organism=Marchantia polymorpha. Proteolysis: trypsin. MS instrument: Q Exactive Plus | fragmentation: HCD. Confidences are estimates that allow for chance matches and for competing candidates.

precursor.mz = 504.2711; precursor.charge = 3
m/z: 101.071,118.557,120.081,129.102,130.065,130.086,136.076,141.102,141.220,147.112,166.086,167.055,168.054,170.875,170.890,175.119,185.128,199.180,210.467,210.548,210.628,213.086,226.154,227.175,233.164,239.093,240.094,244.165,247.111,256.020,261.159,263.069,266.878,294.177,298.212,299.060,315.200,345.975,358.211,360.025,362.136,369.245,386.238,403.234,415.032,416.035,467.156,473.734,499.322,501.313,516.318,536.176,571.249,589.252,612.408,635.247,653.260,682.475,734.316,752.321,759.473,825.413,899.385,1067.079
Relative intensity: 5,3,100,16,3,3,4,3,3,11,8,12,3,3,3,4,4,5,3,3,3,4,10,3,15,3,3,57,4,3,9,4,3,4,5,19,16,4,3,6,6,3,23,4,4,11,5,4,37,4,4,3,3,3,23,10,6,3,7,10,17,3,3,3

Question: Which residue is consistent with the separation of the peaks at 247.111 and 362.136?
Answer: The gap is 115.025, which matches aspartate (D), residue mass 115.027.

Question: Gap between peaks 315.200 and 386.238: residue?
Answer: The match is alanine (A): gap 71.038, residue mass 71.037.

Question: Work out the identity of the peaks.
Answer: 120.08: Imm-F; 129.10: y1-H2O; 130.09: y1-NH3; 147.11: y1; 185.13: internal LA; 199.18: internal LL-CO; 226.15: y2-H2O; 227.18: internal LL; 233.16: internal FL-CO; 244.17: y2; 247.11: b2; 261.16: internal FL; 263.07: internal M[Oxidation]D; 298.21: internal LLA; 315.20: y3; 362.14: b3; 369.25: internal LLAA; 386.24: y4; 467.16: internal M[Oxidation]DFG; 499.32: y5; 612.41: y6; 635.25: b6-H2O; 653.26: b6; 734.32: b7-H2O; 752.32: b7; 759.47: y7; 899.39: b8

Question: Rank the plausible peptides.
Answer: VM[Oxidation]DFGSVFLLAAPK (confidence 99%)

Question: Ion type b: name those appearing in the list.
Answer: b2, b3, b6, b7 and b8.

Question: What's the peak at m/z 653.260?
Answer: At m/z 653.260: b6, corresponding to the first 6 residues (VMDFGS), charge 1+.

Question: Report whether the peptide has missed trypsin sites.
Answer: No, none.